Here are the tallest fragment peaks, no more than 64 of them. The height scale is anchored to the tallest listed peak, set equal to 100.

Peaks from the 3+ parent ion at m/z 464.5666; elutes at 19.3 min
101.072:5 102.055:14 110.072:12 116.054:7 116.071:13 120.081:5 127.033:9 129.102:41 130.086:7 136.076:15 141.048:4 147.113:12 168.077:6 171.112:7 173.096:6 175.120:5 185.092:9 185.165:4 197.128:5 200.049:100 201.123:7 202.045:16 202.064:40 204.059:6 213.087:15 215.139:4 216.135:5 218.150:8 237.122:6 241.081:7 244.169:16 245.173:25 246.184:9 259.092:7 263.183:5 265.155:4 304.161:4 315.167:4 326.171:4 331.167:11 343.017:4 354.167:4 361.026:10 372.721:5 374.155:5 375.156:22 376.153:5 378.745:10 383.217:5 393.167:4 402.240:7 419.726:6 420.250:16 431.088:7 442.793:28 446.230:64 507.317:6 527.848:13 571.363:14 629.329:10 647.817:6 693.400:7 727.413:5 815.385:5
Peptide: PDLSKHNNHMAK
Match confidence: 0.90
Not ruled out: none
Modified residues: none
Theoretical neutral mass: 1390.6776 Da
Mass error: +0.3 ppm
From protein: creatine kinase (C7ASM1)
Residues: 21-32
Stretches of unproven order: S4-M10
Labelled peaks:
| m/z | ion |
|---|---|
| 110.072 | immonium H |
| 129.102 | y1-H2O |
| 130.086 | y1-NH3 |
| 147.113 | y1 |
| 185.092 | a2 |
| 201.123 | y2-NH3 |
| 213.087 | b2 |
| 218.150 | y2 |
| 326.171 | b3 |
| 331.167 | b6-NH3++ |
| 647.817 | y11++ |

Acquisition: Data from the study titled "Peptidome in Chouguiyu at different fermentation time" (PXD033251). The biological source of the sample is Siniperca chuatsi. Experimental condition: material: fermented fish (Chouguiyu); treatment: spontaneous fermentation; time: 8 days fermentation; extract: peptide extract (0.01 M HCl, ethanol deproteinised). The spectra come from peptides that were not subjected to protease digestion. The measurements used Q Exactive HF as the mass spectrometer and HCD for fragmentation.